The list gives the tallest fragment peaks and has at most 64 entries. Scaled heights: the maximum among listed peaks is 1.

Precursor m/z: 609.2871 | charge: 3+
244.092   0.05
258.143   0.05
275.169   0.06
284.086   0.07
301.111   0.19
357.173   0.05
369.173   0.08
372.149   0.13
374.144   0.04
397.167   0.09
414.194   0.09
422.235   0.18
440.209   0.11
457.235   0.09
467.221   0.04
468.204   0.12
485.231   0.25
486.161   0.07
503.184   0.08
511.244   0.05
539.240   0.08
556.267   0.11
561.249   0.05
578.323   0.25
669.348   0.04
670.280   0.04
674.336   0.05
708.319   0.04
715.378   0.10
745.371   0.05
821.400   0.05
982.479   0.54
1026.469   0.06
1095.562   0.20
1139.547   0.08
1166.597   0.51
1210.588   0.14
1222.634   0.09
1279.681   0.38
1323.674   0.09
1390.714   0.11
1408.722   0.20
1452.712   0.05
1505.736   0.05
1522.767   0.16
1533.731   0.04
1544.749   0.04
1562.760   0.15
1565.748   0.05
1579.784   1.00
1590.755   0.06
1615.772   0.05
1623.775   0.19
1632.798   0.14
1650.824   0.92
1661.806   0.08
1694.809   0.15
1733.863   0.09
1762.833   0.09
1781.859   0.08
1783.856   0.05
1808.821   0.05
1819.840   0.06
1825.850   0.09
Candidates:
  MAGNELATHWHGVFQK (confidence 75%)
Precursor neutral mass: 1824.839 Da
Fragment ions: y2-NH3 at 258.14, y2 at 275.17, b4 at 374.14, y3 at 422.24, b5-NH3 at 486.16, b5 at 503.18, y8-NH3++ at 511.24, y5 at 578.32, b7-NH3 at 670.28, y6 at 715.38, y9 at 1139.55, y10 at 1210.59, y11 at 1323.67, y12 at 1452.71, y14 at 1623.78, y15 at 1694.81, parent at 1825.85

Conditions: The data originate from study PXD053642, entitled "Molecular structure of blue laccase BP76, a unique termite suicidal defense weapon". The sample material stems from Neocapritermes taracua. The study determines the structure of the native blue laccase BP76 that termite workers store externally for suicidal colony defence. A single LC-MS/MS run of digested purified protein was used to characterise the modification product of a K189–C292 crosslink and to confirm suspected sequence mutations. Sample conditions: material: purified blue laccase BP76 protein; extract: LysC and trypsin digest. Digestion enzyme: trypsin. Tandem mass spectra were obtained on timsTOF SCP.